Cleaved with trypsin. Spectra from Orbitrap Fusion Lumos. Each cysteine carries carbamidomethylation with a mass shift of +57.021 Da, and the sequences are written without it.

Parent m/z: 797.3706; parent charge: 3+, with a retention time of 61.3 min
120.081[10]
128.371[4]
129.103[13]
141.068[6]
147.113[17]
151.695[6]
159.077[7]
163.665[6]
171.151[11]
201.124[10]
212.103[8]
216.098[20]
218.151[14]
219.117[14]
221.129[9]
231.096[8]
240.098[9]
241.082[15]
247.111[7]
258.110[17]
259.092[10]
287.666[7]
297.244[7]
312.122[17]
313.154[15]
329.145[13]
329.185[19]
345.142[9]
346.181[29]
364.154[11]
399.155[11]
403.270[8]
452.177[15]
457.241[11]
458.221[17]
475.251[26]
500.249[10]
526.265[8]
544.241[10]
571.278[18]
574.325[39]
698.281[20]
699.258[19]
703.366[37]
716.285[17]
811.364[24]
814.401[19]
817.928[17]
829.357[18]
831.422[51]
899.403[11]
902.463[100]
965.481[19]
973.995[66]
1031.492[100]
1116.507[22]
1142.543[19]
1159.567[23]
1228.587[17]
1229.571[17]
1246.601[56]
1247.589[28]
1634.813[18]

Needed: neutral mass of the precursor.
The expression (m/z − 1.00728) × 3 evaluates to 2389.090 Da.

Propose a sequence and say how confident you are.
EEASANNLSDISQEAQEVQEAK, 0.99

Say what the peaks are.
  1031.49 y9
  902.46 y8
  1246.60 y11
  831.42 y7
  574.33 y5
  703.37 y6
  475.25 y4
  811.36 b8-H2O
  1159.57 y10
  698.28 b7-H2O
  216.10 int. SQ
  814.40 y7-NH3
  699.26 b7-NH3
  329.19 y3-H2O
  1142.54 y10-NH3
  571.28 y10-H2O++
  829.36 b8
  258.11 int. QE
  1229.57 y11-NH3
  312.12 b3-H2O
  1228.59 y11-H2O
  147.11 y1
  716.29 b7
  458.22 y4-NH3
  241.08 b2-H2O
  218.15 y2
  129.10 y1-H2O
  329.15 int. QEA
  399.16 b4-H2O
  457.24 y4-H2O
  201.12 y2-NH3
  259.09 b2
  240.10 int. QE-H2O
  345.14 int. SQE
  231.10 a2
  159.08 int. AS
  287.67 y5++
  141.07 int. AS-H2O